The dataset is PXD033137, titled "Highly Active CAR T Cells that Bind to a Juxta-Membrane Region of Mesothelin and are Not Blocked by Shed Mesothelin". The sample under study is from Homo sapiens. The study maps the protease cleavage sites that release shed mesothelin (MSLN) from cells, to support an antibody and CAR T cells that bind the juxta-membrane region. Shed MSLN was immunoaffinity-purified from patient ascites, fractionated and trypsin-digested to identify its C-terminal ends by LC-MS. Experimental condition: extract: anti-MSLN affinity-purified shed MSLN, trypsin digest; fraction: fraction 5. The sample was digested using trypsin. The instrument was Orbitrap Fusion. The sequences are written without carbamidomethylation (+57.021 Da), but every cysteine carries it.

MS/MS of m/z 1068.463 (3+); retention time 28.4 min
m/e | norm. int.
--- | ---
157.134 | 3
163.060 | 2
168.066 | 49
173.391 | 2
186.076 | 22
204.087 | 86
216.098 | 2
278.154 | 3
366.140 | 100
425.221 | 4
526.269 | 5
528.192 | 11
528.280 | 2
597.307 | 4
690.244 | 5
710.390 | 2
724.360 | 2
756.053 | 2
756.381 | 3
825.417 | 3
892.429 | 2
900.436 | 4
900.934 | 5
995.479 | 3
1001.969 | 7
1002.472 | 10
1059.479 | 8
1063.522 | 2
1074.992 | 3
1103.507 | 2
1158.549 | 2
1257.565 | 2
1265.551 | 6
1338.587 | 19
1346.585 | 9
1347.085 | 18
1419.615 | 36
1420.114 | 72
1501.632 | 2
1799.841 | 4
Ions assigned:
278.154  y2
425.221  y3
526.269  y4
597.307  y5
710.390  y6
825.417  y7
1059.479  y9
1158.549  y10
528.280  b5
995.479  y9-CH4SO
724.360  b7-NH3
157.134  a2
168.066  oxonium HexNAc-2H2O
186.076  oxonium HexNAc-H2O
204.087  oxonium HexNAc
366.140  oxonium HexHexNAc
528.192  oxonium Hex2HexNAc
900.436  Y0^2
1001.969  Y1^2
1103.507  Y2^2
1346.585  Y5^2
216.098  int(SQ)
900.934  Y0^2 isotope
1002.472  Y1^2 isotope
1347.085  Y5^2 isotope
Suggested sequence: ALSQQN[+1403.5073]VSM[+15.9949]DLATFMK
Est. probability: 0.90
Other candidates: none close
Mods: an N-glycan of composition HexNAc3Hex4Fuc1 on N6 and oxidation on M9 | Elemental formula: C130H215N23O65S2 | Share of listed intensity explained: 69% | Source protein: Mesothelin (MSLN, Q13421) | Taxon: Homo sapiens